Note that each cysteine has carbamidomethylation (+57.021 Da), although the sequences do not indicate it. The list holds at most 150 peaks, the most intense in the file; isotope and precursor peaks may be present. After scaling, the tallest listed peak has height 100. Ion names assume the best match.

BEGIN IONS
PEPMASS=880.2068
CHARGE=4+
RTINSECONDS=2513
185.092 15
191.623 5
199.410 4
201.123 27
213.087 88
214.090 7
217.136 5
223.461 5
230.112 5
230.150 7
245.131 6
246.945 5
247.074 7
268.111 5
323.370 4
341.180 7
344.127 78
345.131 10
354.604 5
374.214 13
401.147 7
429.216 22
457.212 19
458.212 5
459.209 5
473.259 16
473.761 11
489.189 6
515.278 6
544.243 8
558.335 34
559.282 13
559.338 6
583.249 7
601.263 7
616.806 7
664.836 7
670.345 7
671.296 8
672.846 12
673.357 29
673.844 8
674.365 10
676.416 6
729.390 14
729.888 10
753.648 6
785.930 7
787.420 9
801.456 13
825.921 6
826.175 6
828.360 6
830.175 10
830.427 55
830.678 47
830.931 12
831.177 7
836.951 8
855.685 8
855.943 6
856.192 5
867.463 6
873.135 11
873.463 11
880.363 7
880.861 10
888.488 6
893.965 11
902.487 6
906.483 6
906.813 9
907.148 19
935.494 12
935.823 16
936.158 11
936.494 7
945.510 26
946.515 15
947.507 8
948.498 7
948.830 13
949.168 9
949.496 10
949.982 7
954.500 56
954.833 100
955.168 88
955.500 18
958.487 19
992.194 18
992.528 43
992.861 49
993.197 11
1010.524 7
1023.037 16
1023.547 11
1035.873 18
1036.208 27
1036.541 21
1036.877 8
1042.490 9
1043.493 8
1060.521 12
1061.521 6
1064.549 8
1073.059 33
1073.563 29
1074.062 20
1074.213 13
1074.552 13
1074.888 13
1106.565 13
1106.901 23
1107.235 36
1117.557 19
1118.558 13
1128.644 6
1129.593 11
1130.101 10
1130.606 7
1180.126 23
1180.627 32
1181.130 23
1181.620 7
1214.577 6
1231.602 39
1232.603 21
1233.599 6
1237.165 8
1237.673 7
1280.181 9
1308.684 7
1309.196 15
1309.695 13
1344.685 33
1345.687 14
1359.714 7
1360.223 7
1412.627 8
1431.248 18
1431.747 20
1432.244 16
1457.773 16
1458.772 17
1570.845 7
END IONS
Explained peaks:
374.214,y3
558.335,y5
673.357,y6
801.456,y7
888.488,y8
945.510,y9
473.259,y9++
1117.557,y11
559.282,y11++
1231.602,y12
1344.685,y13
672.846,y13++
1457.773,y14
729.390,y14++
1570.845,y15
785.930,y15++
893.965,y17++
958.487,y18++
1073.059,y20++
1129.593,y21++
1180.126,y22++
1280.181,y24++
1308.684,y25++
906.483,y26+++
935.494,y27+++
1431.248,y28++
954.500,y28+++
992.194,y29+++
1035.873,y30+++
1074.213,y31+++
1106.565,y32+++
830.175,y32++++
201.123,b2
544.243,b5
1214.577,y12-NH3
949.982,y18-NH3++
1064.549,y20-NH3++
185.092,int(PD-CO)
213.087,int(PD)
217.136,int(ML-CO)
230.150,int(TK)
245.131,int(ML)
247.074,int(DM)
344.127,int(PDM)
457.212,int(PDML)
459.209,int(EDTI)
601.263,int(PDMLGS)
214.090,int(PD) isotope
345.131,int(PDM) isotope
458.212,int(PDML) isotope
473.761,y9++ isotope
559.338,y5 isotope
674.365,y6 isotope
729.888,y14++ isotope
906.813,y26+++ isotope
907.148,y26+++ 2nd isotope
935.823,y27+++ isotope
936.158,y27+++ 2nd isotope
936.494,y27+++ 3rd isotope
946.515,y9 isotope
954.833,y28+++ isotope
955.168,y28+++ 2nd isotope
955.500,y28+++ 3rd isotope
992.528,y29+++ isotope
992.861,y29+++ 2nd isotope
993.197,y29+++ 3rd isotope
1036.208,y30+++ isotope
1036.541,y30+++ 2nd isotope
1036.877,y30+++ 3rd isotope
1073.563,y20++ isotope
1074.062,y20++ 2nd isotope
1074.552,y31+++ isotope
1074.888,y31+++ 2nd isotope
1106.901,y32+++ isotope
1107.235,y32+++ 2nd isotope
1118.558,y11 isotope
1130.101,y21++ isotope
1130.606,y21++ 2nd isotope
1180.627,y22++ isotope
1181.130,y22++ 2nd isotope
1232.603,y12 isotope
1233.599,y12 2nd isotope
1309.196,y25++ isotope
1309.695,y25++ 2nd isotope
1345.687,y13 isotope
1431.747,y28++ isotope
1432.244,y28++ 2nd isotope
1458.772,y14 isotope
Candidates:
1. VTPDMLGSTGSITITKEDTIILNGDGSKDAIAQR (0.99)
Mods: none; Formula: C148H253N41O55S; Precursor error: -0.0 ppm; Explained intensity: 76%; Backbone bonds with an ion: 25 of 33; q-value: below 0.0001; Source protein: Mitochondrial heat shock protein 60-like protein (CTHT_0006080, G0RYB3); Protein positions: 338-371; Taxon: Chaetomium thermophilum; Measured neutral mass: 3516.798 Da; Stretches of unproven order: V1-T2, S11-I12, T15-K16, D18-T19, G24-D25, A30-I31, A32-R34

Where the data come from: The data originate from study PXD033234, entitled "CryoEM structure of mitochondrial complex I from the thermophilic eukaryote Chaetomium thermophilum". Species of origin: Thermochaetoides thermophila. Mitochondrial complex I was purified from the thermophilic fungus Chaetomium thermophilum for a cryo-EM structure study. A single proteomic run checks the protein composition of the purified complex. Experimental condition: material: purified mitochondrial complex I. The proteins had been digested by trypsin. Peptides were fragmented with HCD and the spectra were recorded on Orbitrap Fusion Lumos.